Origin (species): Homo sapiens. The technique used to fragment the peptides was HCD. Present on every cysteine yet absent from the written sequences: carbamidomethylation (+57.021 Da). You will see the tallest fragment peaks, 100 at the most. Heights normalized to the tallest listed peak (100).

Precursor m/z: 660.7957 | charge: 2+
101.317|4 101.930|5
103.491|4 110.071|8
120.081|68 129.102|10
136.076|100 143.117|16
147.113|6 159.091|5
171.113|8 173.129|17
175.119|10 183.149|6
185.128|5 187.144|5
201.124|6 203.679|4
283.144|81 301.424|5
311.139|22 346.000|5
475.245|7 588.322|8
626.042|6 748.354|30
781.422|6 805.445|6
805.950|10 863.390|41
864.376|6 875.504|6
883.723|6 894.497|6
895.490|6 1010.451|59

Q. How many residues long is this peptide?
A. Number of residues: 9.

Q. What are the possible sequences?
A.
1) YFFDCLNWR 99%

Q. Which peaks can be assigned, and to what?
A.
- immonium Y, 136.076
- a2, 283.144
- immonium F, 120.081
- y7, 1010.451
- y6, 863.390
- y5, 748.354
- b2, 311.139
- y1, 175.119
- y4, 588.322
- y3, 475.245
- immonium W, 159.091

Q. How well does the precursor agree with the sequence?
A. Theoretical m/z 660.7951; mass error +0.8 ppm.

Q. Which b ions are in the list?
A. b2.

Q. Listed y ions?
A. y1, y3, y4, y5, y6 and y7.

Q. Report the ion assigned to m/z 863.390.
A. The ion y6 accounts for m/z 863.390: the last 6 residues (DCLNWR), charge 1+.